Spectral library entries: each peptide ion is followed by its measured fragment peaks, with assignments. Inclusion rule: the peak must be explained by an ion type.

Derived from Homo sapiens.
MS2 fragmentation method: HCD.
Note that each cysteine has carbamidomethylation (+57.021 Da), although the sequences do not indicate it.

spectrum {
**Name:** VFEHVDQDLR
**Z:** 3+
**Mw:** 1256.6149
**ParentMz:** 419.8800
110.07  213 = imm. H
120.08  335 = imm. F
158.09  30 = y1-NH3
175.12  150 = y1
209.14  81 = int. HV-CO
219.15  180 = a2
237.13  89 = int. HV
239.11  16 = int. EH-CO
247.14  23 = b2
249.10  183 = int. EH-H2O
249.12  79 = int. FE-CO
267.11  161 = int. EH
271.18  31 = y2-NH3
277.12  29 = int. FE
288.20  999 = y2
348.17  41 = int. EHV-H2O
352.16  36 = int. HVD
359.12  15 = int. DQD
366.18  44 = int. EHV
396.17  58 = int. FEH-H2O
403.23  56 = y3
414.18  232 = int. FEH
441.72  432 = y7²⁺
458.19  15 = int. VDQD
481.20  22 = int. EHVD
485.25  45 = a4
497.24  95 = y8-H2O²⁺
506.25  70 = y8²⁺
513.24  72 = b4
514.26  53 = y4-NH3
531.29  159 = y4
571.27  24 = y9-NH3²⁺
579.78  223 = y9²⁺
646.32  434 = y5
728.36  21 = y6-NH3
745.38  408 = y6
882.44  131 = y7
}
Posterior probability: 99%